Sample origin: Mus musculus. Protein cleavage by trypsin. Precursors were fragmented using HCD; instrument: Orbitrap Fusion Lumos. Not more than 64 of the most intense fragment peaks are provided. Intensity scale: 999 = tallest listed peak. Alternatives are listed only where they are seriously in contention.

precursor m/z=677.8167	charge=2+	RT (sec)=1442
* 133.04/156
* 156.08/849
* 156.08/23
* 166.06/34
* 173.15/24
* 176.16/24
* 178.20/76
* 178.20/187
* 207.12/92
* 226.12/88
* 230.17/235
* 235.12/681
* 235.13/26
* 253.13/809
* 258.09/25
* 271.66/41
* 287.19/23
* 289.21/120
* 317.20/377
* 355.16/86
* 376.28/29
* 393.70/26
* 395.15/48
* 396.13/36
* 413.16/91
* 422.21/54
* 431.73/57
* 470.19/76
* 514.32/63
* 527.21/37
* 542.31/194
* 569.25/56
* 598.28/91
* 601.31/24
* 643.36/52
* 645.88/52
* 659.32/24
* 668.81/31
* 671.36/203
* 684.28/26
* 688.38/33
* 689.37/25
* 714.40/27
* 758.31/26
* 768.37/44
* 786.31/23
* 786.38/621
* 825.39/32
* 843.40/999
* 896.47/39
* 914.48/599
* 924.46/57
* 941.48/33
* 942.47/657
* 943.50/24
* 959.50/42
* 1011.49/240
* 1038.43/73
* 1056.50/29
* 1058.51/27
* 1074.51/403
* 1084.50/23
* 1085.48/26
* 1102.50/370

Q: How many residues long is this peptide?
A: The peptide has 10 residues.

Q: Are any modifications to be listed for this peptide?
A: Yes, the peptide bears a TMT 6/10/11-plex tag on the N-terminus and carbamidomethylation on C8.

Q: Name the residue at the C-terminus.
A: Histidine (H)

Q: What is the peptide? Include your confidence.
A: [TMT6plex]-SPQEDGVC[Carbamidomethyl]PH
Confidence in the match: very strong

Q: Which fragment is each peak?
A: {"b6+": 843.40, "y1+": 156.08, "y2+": 253.13, "y2-H2O+": 235.12, "b7+": 942.47, "b5+": 786.38, "a7+": 914.48, "a8+": 1074.51, "b1+": 317.20, "b8+": 1102.50, "tag ion": 230.17, "b4+": 671.36, "b3+": 542.31, "Imm-C(cam)": 133.04, "a1+": 289.21, "y3+": 413.16, "PQ internal": 226.12, "PQE internal": 355.16, "PQED internal": 470.19, "y9+": 1038.43, "a3+": 514.32, "b7-H2O+": 924.46, "y5+": 569.25, "a4+": 643.36, "y3-H2O+": 395.15, "b5-H2O+": 768.37, "PQEDG internal": 527.21, "b6-H2O+": 825.39, "precursor-H2O++": 668.81, "b8-NH3+": 1085.48, "y6+": 684.28, "C[Carbamidomethyl]P internal": 258.09, "b8-H2O+": 1084.50}

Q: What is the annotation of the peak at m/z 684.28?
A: m/z 684.28 is due to y6+, that is, the last 6 residues (DGVCPH), charge 1+.

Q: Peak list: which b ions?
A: b1, b3, b4, b5, b6, b7 and b8.